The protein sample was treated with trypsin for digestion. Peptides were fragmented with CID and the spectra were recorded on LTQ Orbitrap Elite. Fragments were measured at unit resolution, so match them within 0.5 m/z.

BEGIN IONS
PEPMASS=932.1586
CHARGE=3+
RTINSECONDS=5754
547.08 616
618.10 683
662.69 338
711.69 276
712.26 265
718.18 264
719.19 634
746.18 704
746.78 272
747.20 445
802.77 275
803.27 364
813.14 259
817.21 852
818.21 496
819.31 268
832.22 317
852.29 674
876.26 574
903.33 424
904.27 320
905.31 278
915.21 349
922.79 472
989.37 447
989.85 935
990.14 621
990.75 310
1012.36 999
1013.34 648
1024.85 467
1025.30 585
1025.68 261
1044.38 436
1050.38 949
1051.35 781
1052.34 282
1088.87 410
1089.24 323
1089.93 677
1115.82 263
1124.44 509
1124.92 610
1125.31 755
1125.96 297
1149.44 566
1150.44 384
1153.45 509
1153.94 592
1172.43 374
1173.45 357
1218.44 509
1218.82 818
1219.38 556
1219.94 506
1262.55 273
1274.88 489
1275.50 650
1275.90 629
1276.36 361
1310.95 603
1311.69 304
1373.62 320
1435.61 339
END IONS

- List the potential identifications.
  1. LWSDRPTEPLGAVSIQNLAQAGMLAR, very strong

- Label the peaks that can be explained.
  989.85,b18 2+
817.21,y8
1218.82,b23 2+
746.18,y7
618.10,y6
1275.50,b24 2+
547.08,y5
1124.92,b21 2+
1310.95,b25 2+
1025.30,b19 2+
876.26,b16 2+
1153.45,b22 2+
818.21,y8 isotope
1044.38,y10
1088.87,b20 2+
1172.43,y11
711.69,b13 2+
802.77,b15-H2O 2+
746.78,b14-NH3 2+ or b14-H2O 2+
1115.82,b21-H2O 2+ or b21-NH3 2+

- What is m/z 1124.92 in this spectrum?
  The ion observed at m/z 1124.92 is b21 2+. It represents the first 21 residues (LWSDRPTEPLGAVSIQNLAQA), charge 2+.

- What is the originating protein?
  Aminopeptidase P family protein (HLI17_16710, A0A7Y2W6P8, Rhizobium laguerreae), residues 155 to 180.

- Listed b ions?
  b13, b16, b18, b19, b20, b21, b22, b23, b24 and b25.